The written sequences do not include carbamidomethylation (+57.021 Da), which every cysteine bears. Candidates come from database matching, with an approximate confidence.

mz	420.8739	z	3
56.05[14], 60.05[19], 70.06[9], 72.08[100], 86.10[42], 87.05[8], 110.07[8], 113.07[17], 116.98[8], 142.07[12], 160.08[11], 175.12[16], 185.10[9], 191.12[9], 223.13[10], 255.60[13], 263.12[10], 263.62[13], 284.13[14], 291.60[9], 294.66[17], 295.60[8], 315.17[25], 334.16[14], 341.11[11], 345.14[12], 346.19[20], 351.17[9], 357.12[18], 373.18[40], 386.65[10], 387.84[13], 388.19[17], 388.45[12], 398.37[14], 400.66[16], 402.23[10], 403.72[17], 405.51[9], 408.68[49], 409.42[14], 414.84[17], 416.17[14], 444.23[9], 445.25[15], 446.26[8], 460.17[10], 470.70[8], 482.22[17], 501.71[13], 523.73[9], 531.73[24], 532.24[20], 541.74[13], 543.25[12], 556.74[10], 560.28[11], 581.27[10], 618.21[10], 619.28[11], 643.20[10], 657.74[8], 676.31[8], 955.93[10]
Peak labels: 175.12: y1 | 346.19: y3 | 445.25: y4 | 223.13: y4++ | 560.28: y5 | 357.12: y6++ | 531.73: y9++ | 581.27: y10++ | 387.84: y10+++ | 351.17: b6++ | 408.68: b7++ | 543.25: y5-NH3 | 72.08: Imm-V | 86.10: Imm-L/I | 110.07: Imm-H
Shortlist:
1) VVVIHDDVNGR plus a calcium ion in place of two protons (+37.947 Da), site not determined | 90%
Organism: Haloferax mediterranei

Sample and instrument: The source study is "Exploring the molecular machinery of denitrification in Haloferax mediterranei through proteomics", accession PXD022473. Species sampled: Haloferax mediterranei ATCC 33500. Conditions of this sample: strain: R-4 (ATCC 33500); material: membrane fraction (detergent micelles); genotype: wild type; treatment: anaerobic with 50 mM nitrate (denitrifying); time: 6 days anaerobic incubation; medium: 20% salt water with 0.5% yeast extract; extract: Triton X-100 solubilised membrane proteins; method: reversed-phase peptide LC, positive ESI QTOF, Auto MS/MS. The enzyme used for digestion was trypsin. Fragmentation: CID.